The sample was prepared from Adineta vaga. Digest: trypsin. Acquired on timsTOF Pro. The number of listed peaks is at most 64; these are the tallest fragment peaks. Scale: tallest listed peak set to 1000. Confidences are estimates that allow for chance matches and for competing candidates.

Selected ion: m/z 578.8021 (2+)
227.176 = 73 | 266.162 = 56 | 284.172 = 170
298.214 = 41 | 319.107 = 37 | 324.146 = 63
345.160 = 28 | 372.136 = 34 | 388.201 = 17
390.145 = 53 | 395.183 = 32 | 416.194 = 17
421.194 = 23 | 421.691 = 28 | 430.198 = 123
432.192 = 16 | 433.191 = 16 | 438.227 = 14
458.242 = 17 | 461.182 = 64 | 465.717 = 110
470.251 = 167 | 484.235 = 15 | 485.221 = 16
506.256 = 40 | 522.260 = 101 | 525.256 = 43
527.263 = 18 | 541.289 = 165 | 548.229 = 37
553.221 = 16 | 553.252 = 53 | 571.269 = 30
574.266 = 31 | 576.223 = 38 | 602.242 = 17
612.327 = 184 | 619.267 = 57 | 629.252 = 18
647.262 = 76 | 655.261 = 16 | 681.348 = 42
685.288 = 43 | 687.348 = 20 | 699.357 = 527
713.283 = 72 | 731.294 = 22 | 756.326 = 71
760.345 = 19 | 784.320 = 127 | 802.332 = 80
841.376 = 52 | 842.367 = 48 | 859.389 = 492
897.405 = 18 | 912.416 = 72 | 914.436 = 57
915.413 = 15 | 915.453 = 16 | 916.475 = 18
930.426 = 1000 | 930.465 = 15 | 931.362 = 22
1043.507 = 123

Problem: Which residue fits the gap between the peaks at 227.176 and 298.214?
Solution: Observed difference: 71.038. Matching residue: alanine (A). Residue mass: 71.037.

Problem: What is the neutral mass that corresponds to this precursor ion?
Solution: Neutral mass = 2 × (m/z − 1.00728) = 1155.590 Da.

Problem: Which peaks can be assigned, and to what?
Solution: y2 284.172; y3 470.251; y4 541.289; y5 612.327; y6 699.357; y7 859.389; y7^2+ 430.198; y8 930.426; y8^2+ 465.717; y9 1043.507; y9^2+ 522.260; b2 227.176; b3 298.214; b4 458.242; b7 687.348; y2-H2O 266.162; y6-H2O 681.348; y7-H2O 841.376; y7-NH3 842.367; y7-H2O^2+ 421.194; y8-H2O 912.416; b5-H2O 527.263; internal AC[Carbamidomethyl]S 319.107; internal WH 324.146; internal LAC[Carbamidomethyl] 345.160; internal AC[Carbamidomethyl]SA 390.145; internal AWH 395.183; internal SAAW 416.194; internal LAC[Carbamidomethyl]S 432.192

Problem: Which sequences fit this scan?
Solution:
- LLAC[Carbamidomethyl]SAAWHK: firm

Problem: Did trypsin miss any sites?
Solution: No site was missed.

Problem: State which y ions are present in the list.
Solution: y2, y3, y4, y5, y6, y7, y8 and y9.

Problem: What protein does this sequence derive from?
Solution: LIM zinc-binding domain-containing protein (BJG266_LOCUS716, A0A819MH52, Adineta steineri), residues 24 to 33.